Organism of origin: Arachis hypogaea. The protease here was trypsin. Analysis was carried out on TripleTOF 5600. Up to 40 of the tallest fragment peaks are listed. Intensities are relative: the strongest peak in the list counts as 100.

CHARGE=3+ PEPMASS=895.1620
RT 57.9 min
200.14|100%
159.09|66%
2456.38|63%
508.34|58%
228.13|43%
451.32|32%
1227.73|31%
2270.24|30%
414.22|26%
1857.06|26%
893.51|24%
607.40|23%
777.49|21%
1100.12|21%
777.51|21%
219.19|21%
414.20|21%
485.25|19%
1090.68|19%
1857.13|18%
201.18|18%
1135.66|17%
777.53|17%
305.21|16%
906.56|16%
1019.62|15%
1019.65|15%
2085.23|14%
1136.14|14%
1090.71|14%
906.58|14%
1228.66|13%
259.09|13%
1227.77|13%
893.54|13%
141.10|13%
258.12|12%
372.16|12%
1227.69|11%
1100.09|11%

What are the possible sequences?
NIWANDLAGSLSTLHALEGIVGK[+304.2054]
How sure: confident
Lower-ranked matches: none

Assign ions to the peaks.
200.14 a2, 159.09 imm W, 2456.38 y21, 508.34 y2, 228.13 b2, 451.32 y1, 1227.73 y9, 2270.24 y20, 414.22 b3, 1857.06 y16, 893.51 y15(2+), 607.40 y3, 1100.12 y19(2+), 777.51 y5, 414.20 ANDL internal, 485.25 b4, 1090.68 y8, 305.21 intact tag, 906.56 y6, 1019.65 y7, 1228.66 y21(2+), 258.12 WA internal

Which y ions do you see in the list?
y1, y2, y3, y5, y6, y7, y8, y9, y15, y16, y19, y20 and y21.

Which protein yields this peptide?
5-methyltetrahydropteroyltriglutamate--homocysteine S-methyltransferase (Ahy_B06g084100, A0A444YR86), residues 334 to 356 (not unique: other genes encoding it, 1).